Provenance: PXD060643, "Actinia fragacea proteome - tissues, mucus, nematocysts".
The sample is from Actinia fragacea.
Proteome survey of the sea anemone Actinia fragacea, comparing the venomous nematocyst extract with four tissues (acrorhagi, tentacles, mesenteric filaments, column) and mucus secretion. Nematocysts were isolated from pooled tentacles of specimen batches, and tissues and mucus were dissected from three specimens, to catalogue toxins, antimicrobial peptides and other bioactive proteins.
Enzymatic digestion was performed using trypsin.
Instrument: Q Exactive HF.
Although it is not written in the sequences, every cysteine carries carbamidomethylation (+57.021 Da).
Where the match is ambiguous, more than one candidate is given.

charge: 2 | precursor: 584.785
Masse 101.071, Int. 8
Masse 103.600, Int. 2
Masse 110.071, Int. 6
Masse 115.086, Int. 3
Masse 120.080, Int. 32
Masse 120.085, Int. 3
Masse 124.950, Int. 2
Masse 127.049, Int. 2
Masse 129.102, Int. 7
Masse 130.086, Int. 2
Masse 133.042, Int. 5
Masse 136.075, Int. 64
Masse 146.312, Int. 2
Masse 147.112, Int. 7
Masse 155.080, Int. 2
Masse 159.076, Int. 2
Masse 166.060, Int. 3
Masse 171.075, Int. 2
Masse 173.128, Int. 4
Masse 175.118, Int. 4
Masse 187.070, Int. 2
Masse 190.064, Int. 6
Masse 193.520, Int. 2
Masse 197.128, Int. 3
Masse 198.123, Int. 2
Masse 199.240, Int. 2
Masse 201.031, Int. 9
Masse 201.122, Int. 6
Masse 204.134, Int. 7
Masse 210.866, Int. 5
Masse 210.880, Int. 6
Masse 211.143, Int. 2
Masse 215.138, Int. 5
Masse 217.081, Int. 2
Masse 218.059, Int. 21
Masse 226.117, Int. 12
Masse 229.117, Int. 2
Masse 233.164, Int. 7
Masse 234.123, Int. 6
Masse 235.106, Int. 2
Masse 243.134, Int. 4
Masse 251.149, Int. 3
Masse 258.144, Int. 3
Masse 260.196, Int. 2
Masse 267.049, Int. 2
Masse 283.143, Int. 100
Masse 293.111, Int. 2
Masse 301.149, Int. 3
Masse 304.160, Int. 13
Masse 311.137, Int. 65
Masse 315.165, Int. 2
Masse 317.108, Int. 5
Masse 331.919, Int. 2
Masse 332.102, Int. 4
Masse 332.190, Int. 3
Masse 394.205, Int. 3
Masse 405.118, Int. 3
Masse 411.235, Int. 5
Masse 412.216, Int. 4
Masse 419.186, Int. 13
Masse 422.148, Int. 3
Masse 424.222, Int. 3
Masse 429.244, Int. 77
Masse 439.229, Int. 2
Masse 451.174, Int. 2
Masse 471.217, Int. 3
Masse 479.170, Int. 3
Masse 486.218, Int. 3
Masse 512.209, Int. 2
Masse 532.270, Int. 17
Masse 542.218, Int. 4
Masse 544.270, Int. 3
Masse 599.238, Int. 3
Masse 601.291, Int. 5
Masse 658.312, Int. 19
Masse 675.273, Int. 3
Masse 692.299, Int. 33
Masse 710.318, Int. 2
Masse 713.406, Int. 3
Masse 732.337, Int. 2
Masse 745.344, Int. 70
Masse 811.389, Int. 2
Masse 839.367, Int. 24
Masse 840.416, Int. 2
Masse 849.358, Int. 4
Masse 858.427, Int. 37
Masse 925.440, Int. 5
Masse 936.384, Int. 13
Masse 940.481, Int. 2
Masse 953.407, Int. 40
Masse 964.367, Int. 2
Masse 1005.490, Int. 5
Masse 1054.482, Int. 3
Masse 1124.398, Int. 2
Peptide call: YFISGGDPQGK
Probability: 99%
Chemical formula: C53H77N13O17
Monoisotopic mass: 1167.5560 Da
Bonds covered: 10 of 10
Source protein: Protocadherin-like protein (LOC116305383, A0A6P8IZC5)
Measured neutral mass: 1167.555 Da
Labelled peaks:
  101.071 Q immonium
  120.080 F immonium
  129.102 y1-H2O+
  130.086 y1-NH3+
  136.075 Y immonium
  147.112 y1+
  173.128 int(IS-CO)
  198.123 int(PQ-CO)
  201.122 int(IS)
  204.134 y2+
  226.117 int(PQ)
  258.144 int(ISG)
  283.143 a2+
  301.149 y6++
  311.137 b2+
  315.165 y3-NH3+
  317.108 int(SGGD)
  332.190 y3+
  411.235 y4-H2O+
  412.216 y4-NH3+
  424.222 b3+
  429.244 y4+
  544.270 y5+
  601.291 y6+
  658.312 y7+
  745.344 y8+
  840.416 y9-H2O+
  858.427 y9+
  1005.490 y10+